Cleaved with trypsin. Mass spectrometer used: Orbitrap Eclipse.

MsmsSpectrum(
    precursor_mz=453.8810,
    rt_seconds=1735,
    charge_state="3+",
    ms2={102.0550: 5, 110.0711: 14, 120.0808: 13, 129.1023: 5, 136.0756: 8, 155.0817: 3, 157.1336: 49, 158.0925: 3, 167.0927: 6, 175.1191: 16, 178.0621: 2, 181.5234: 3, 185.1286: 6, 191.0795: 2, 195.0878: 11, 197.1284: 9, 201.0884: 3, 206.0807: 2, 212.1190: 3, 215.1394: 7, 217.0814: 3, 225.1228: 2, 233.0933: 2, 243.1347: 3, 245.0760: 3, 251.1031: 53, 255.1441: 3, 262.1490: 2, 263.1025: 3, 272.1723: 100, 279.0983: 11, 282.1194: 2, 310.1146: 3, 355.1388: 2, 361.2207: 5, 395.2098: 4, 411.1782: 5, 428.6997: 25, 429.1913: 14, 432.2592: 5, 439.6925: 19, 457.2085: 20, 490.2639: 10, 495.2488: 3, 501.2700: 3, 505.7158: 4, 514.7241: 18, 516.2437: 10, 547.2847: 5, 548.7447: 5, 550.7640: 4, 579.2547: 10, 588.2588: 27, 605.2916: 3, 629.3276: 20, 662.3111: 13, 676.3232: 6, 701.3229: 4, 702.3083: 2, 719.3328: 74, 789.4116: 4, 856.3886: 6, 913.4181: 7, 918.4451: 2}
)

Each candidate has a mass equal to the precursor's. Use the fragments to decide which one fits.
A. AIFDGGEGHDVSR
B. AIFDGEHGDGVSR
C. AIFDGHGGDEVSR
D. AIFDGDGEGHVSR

C. Per candidate, the matched b and y ions number 10 for A, 10 for B, 14 for C and 10 for D.

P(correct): 99%
Assigned peaks: 719.3328 = y7, 157.1336 = a2, 588.2588 = y11²⁺, 428.6997 = y8²⁺, 457.2085 = y9²⁺, 514.7241 = y10²⁺, 175.1191 = y1, 110.0711 = imm. H, 120.0808 = imm. F, 662.3111 = y6, 195.0878 = internal GH, 490.2639 = y4, 579.2547 = y11-H2O²⁺, 913.4181 = y9, 167.0927 = internal GH-CO, 185.1286 = b2, 856.3886 = y8, 361.2207 = y3, 102.0550 = imm. E, 505.7158 = y10-H2O²⁺, 701.3229 = y7-H2O, 158.0925 = y1-NH3, 217.0814 = internal DE-CO, 605.2916 = y5, 263.1025 = internal FD, 245.0760 = internal DE, 310.1146 = internal DGH, 262.1490 = y2, 702.3083 = y7-NH3